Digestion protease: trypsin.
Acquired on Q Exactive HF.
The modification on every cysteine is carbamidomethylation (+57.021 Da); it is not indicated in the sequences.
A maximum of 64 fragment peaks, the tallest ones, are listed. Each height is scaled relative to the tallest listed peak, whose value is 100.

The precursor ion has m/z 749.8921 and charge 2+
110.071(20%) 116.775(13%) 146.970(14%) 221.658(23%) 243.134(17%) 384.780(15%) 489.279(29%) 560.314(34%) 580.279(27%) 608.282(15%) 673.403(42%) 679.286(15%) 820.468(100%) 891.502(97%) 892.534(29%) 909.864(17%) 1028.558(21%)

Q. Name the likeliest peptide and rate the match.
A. LENNHAFLAGAVSR - firm, 99%

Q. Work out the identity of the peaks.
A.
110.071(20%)[imm. H] 116.775(13%)[?] 146.970(14%)[?] 221.658(23%)[?] 243.134(17%)[b2] 384.780(15%)[?] 489.279(29%)[y5] 560.314(34%)[y6] 580.279(27%)[?] 608.282(15%)[b5] 673.403(42%)[y7] 679.286(15%)[?] 820.468(100%)[y8] 891.502(97%)[y9] 892.534(29%)[?] 909.864(17%)[?] 1028.558(21%)[y10]

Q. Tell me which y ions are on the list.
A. y5, y6, y7, y8, y9 and y10.